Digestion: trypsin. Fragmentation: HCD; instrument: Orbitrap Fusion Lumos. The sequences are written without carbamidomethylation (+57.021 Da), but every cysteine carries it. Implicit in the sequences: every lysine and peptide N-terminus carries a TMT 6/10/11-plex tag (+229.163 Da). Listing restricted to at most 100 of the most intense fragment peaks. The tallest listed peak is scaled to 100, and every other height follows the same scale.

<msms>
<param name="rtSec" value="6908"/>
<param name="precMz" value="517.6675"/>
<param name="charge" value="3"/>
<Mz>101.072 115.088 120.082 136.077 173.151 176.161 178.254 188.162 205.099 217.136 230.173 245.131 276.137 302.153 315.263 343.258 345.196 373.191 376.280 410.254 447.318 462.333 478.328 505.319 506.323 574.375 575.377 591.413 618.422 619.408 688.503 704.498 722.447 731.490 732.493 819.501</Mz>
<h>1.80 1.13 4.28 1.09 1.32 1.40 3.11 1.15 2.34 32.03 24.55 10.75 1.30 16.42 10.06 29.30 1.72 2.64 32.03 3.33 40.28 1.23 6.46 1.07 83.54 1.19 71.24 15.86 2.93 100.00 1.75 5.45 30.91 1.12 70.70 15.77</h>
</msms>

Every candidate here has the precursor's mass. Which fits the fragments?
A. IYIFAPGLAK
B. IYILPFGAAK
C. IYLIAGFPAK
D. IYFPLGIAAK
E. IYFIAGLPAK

The answer is IYILPFGAAK, option B.

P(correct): 99%
Assigned peaks:
120.082,imm(F)
136.077,imm(Y)
205.099,internal-FG
217.136,internal-PF-28
230.173,tag ion
245.131,internal-PF
276.137,internal-FGA
302.153,internal-PFG
315.263,a(1)
343.258,b(1)
373.191,internal-PFGA
376.280,y(1)
410.254,y(6)^2
447.318,y(2)
478.328,a(2)
506.323,b(2)
575.377,y(4)
591.413,a(3)
619.408,b(3)
704.498,a(4)
722.447,y(5)
732.493,b(4)
819.501,y(6)